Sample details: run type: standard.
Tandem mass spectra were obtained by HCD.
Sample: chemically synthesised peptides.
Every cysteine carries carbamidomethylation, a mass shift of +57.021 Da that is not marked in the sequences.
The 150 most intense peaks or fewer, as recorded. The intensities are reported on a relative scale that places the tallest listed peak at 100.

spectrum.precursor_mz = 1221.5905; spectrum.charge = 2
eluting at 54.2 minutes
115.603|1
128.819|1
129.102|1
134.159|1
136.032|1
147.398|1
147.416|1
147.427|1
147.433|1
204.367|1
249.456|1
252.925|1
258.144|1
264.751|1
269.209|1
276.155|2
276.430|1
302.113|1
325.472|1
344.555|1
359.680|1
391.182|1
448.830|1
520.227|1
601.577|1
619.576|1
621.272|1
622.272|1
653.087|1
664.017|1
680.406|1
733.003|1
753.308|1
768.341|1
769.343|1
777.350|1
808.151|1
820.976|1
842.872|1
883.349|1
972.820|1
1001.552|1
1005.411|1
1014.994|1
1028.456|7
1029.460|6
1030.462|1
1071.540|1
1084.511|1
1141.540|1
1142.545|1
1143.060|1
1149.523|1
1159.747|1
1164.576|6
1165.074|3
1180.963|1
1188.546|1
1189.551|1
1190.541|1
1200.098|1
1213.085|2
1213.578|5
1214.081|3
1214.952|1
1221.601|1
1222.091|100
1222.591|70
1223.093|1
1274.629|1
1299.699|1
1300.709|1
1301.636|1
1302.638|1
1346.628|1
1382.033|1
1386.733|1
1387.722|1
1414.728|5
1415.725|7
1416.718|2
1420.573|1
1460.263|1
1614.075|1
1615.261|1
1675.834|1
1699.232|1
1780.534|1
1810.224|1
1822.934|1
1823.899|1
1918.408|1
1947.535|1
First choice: DWLNQRNNFLLPYFTEDEK
Probability correct: 0.99
Runners-up: none
Theoretical neutral mass: 2441.1652 Da; Precursor mass error: +0.5 ppm; Precursor neutral mass: 2441.166 Da
Fragment assignments:
  1028.46 y8
  1415.73 b11 isotope
  1029.46 y8 isotope
  1213.58 parent-NH3 2+ isotope
  1414.73 b11
  1214.08 parent-NH3 2+ 2nd isotope
  1416.72 b11 2nd isotope
  276.16 y2
  1213.09 parent-NH3 2+
  1302.64 b10 isotope
  1141.54 y9
  1142.55 y9 isotope
  1301.64 b10
  768.34 y6
  258.14 y2-H2O
  621.27 y5
  1030.46 y8 2nd isotope
  391.18 y3
  753.31 int PYFTED
  622.27 y5 isotope
  1386.73 a11
  769.34 y6 isotope
  520.23 y4
  302.11 b2
  1189.55 b9 isotope
  1188.55 b9
  129.10 y1-H2O